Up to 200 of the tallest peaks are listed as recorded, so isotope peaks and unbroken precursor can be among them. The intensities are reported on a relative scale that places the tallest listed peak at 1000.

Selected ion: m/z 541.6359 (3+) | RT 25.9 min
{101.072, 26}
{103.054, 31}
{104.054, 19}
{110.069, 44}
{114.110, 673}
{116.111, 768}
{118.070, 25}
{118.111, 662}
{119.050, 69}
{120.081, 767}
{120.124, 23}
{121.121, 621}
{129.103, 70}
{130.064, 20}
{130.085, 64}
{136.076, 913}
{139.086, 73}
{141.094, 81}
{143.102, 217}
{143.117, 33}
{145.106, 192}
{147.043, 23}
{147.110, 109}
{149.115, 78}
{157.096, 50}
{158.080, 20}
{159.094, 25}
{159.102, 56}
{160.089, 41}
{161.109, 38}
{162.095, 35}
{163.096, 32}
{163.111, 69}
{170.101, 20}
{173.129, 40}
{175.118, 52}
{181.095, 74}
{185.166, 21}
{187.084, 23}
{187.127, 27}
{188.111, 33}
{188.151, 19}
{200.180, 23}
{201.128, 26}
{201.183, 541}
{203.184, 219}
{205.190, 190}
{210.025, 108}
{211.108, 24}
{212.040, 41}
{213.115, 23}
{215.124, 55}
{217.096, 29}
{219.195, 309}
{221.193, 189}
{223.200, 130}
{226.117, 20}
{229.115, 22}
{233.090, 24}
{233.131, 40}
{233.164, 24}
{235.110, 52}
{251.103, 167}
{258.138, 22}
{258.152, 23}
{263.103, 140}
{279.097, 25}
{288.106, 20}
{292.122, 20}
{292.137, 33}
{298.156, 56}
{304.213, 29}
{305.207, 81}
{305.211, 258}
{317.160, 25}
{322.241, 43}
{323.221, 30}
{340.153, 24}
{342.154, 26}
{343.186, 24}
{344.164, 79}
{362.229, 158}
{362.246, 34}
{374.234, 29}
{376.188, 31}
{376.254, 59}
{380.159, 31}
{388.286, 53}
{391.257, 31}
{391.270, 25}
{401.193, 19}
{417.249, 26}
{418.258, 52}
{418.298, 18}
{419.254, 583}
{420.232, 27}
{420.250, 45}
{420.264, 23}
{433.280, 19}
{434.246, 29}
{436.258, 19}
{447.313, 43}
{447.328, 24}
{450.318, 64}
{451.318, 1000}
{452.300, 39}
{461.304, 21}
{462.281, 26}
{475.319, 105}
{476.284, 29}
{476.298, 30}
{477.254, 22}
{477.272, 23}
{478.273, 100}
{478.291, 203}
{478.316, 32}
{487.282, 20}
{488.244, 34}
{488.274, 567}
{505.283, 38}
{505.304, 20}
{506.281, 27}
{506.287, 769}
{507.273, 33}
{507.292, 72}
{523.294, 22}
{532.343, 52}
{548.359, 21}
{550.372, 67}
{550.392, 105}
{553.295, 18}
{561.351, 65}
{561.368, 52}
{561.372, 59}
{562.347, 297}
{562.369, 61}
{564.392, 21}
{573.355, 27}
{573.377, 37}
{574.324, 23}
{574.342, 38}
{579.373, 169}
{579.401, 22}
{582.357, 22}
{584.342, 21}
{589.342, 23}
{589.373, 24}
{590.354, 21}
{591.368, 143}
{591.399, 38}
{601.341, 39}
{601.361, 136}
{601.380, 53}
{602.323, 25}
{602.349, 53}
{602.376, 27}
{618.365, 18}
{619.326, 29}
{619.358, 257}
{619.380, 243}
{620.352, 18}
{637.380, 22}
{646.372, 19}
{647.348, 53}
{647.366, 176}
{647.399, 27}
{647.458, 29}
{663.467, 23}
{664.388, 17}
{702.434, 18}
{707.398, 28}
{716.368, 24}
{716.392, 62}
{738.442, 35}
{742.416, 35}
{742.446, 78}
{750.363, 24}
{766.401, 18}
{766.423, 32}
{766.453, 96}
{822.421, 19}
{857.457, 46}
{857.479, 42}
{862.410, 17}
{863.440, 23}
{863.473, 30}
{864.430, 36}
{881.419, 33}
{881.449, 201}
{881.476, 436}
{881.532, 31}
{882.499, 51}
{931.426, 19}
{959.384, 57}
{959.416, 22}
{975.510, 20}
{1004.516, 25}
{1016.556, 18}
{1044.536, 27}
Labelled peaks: 451.318 -> y1, 136.076 -> Imm-Y, 506.287 -> b2, 116.111 -> tag reporter, 114.110 -> tag reporter, 118.111 -> tag reporter, 121.121 -> tag reporter, 419.254 -> b1, 488.274 -> b2-H2O, 881.476 -> b5, 562.347 -> y2-NH3, 305.211 -> cleaved tag, 619.380 -> b3, 478.291 -> a2, 579.373 -> y2, 251.103 -> int. DY-CO, 591.368 -> a3, 263.103 -> int. FD, 601.361 -> b3-H2O, 766.453 -> b4, 742.446 -> y3, 507.292 -> b2 13C, 602.349 -> b3-NH3, 561.368 -> y2-H2O, 857.457 -> y4, 864.430 -> b5-NH3, 738.442 -> a4, 376.188 -> int. LFD, 391.257 -> a1, 420.232 -> y4-H2O++, 1044.536 -> b6, 101.072 -> Imm-Q, 279.097 -> int. DY, 1004.516 -> y5, 863.440 -> b5-H2O
Shortlist:
* (itraq8)-NSLFDYQK(itraq8) (prob. 0.99)
PTMs: an iTRAQ 8-plex tag on the N-terminus and an iTRAQ 8-plex tag on K8
Molecular formula: C60[13C]14H115N17[15N]2O21
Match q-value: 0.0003
Protein match: Fibrinogen alpha chain (FGA, A0ABI7Z0H7)
Organism: Felis catus
Stretches of unproven order: none

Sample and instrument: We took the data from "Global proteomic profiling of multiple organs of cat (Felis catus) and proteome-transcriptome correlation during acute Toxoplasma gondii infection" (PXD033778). Derived from Felis catus. Sample details: time: 7 days post-infection. Proteins were subjected to digestion with trypsin. Instrument for these spectra: TripleTOF 5600.